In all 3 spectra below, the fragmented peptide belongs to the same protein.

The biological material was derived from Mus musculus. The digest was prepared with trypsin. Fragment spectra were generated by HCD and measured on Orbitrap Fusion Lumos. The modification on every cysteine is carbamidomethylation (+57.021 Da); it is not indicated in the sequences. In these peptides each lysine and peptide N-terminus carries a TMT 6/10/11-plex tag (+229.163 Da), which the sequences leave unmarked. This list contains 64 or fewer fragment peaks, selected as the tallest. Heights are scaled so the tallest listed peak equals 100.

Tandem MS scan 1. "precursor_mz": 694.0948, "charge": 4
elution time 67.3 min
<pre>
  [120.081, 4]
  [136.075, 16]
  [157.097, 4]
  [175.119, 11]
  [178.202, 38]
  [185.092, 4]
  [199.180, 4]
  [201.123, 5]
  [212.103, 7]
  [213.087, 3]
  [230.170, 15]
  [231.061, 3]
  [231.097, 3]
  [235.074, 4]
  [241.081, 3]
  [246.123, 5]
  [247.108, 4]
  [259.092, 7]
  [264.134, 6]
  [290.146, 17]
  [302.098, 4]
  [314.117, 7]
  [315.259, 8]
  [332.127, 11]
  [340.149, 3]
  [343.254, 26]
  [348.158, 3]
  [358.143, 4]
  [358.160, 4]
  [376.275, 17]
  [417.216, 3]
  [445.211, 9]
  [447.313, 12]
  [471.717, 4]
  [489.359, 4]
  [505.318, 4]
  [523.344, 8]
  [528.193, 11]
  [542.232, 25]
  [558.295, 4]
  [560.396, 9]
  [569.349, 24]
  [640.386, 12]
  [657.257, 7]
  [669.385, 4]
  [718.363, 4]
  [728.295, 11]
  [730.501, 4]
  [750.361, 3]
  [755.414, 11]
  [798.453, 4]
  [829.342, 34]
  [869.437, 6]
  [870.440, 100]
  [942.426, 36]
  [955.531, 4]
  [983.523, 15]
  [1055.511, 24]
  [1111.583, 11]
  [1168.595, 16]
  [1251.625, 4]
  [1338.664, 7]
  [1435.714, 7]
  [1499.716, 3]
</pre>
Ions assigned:
y1 +R: 175.119
y2 +D: 290.146
y4 +HD: 542.232
y5 +D: 657.257
y6 +A: 728.295
y7 +T: 829.342
y8 +L: 942.426
y8++: 471.717
y9 +L: 1055.511
y10 +L: 1168.595
y13 +PSM(+15.99): 1499.716
y13++: 750.361
b1 +L: 343.254
b3 +PE: 569.349
b4 +A: 640.386
b5 +D: 755.414
b6 +D: 870.440
b7 +I: 983.523
b8 +Q: 1111.583
y11-CH4SO: 1251.625
y12-CH4SO: 1338.664
y13-CH4SO: 1435.714
y13-CH4SO++: 718.363
a1: 315.259
a7: 955.531
int. PS-CO: 157.097
int. PS: 185.092
int. DD: 231.061
int. SM(+15.99): 235.074
int. ADD: 302.098
int. PSM(+15.99)-H2O: 314.117
int. PSM(+15.99): 332.127
int. SM(+15.99)L: 348.158
int. PSM(+15.99)L: 445.211
int. PEADD: 528.193
int. PSM(+15.99)LL: 558.295
Imm-Y: 136.075
cleaved tag: 230.170
Best hit: LPEADDIQYPSM(+15.99)LLLTADHDDR
Match probability: 0.99

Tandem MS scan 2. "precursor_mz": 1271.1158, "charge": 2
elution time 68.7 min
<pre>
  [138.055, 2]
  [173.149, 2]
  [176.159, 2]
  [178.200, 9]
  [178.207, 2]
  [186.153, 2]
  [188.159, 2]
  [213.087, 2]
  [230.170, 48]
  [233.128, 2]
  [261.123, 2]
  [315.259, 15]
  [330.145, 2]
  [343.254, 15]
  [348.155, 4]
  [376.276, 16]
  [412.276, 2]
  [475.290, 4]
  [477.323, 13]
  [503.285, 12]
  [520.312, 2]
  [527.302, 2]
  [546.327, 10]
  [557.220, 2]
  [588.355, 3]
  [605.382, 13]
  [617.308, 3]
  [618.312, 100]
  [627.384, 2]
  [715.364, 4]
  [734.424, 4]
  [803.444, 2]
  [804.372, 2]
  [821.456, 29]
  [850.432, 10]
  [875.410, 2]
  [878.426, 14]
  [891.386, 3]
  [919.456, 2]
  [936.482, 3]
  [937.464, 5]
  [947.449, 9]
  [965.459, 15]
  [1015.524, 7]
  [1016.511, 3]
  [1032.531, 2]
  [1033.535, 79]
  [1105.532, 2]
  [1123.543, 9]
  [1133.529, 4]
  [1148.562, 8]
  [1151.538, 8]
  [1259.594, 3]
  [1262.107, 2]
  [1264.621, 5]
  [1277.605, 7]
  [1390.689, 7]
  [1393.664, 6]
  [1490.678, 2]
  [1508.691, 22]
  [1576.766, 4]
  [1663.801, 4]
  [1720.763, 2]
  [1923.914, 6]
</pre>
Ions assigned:
y1 +K: 376.276
y2 +T: 477.323
y3 +Q: 605.382
y4 +E: 734.424
y5 +S: 821.456
y6 +D: 936.482
y7 +P: 1033.535
y8 +D: 1148.562
y9 +E: 1277.605
y10 +L: 1390.689
y11 +W: 1576.766
y12 +S: 1663.801
y14 +PY: 1923.914
b1 +I: 343.254
b2 +C: 503.285
b3 +D: 618.312
b4 +P: 715.364
b5 +Y: 878.426
b6 +S: 965.459
b7 +W: 1151.538
b8 +L: 1264.621
b9 +E: 1393.664
b10 +D: 1508.691
b12 +PD: 1720.763
y3-NH3: 588.355
y5-H2O: 803.444
y6-NH3: 919.456
y7-H2O: 1015.524
y7-NH3: 1016.511
y9-H2O: 1259.594
b6-H2O: 947.449
b7-H2O: 1133.529
b10-H2O: 1490.678
a1: 315.259
a2: 475.290
a5: 850.432
a6: 937.464
a7: 1123.543
prec-H2O++: 1262.107
int. DP: 213.087
int. PY-CO: 233.128
int. PY: 261.123
int. PYS-H2O: 330.145
int. PYS: 348.155
int. PDSEQ: 557.220
cleaved tag: 230.170
Best hit: ICDPYSWLEDPDSEQTK
Match probability: 0.99

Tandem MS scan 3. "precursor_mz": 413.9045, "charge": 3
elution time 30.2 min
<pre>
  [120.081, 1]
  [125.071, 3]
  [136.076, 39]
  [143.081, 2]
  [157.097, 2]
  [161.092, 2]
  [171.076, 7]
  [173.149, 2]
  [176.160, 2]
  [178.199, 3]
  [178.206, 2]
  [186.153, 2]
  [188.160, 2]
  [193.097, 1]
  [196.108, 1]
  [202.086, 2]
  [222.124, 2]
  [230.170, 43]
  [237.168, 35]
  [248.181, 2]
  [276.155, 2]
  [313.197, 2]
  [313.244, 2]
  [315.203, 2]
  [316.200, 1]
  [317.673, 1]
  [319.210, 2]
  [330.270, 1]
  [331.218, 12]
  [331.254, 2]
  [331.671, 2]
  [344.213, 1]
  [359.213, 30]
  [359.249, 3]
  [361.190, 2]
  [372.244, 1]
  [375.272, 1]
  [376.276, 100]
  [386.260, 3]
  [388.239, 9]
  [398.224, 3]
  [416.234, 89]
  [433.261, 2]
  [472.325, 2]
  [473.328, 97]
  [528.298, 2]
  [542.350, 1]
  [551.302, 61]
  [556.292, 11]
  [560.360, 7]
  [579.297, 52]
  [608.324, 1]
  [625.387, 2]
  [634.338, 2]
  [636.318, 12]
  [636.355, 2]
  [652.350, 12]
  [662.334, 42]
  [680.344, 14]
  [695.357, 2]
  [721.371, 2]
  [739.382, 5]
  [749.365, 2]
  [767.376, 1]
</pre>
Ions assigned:
y1 +K: 376.276
y2 +P: 473.328
y2++: 237.168
y3 +S: 560.360
b1 +E: 359.213
b2 +G: 416.234
b3 +Y: 579.297
b4 +T: 680.344
b5 +S: 767.376
y1-NH3: 359.249
y3-H2O: 542.350
b2-H2O: 398.224
b4-H2O: 662.334
b5-H2O: 749.365
a1: 331.218
a2: 388.239
a3: 551.302
a4: 652.350
a5: 739.382
Imm-Y: 136.076
cleaved tag: 230.170
Best hit: EGYTSPK
Match probability: 0.99

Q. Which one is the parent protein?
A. Prolyl endopeptidase (Prep, Q9QUR6).

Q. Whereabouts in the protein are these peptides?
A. ICDPYSWLEDPDSEQTK (24-40), EGYTSPK (540-546), LPEADDIQYPSMLLLTADHDDR (622-643).

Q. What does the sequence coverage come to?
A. covered=46; length=710 residues; coverage=6%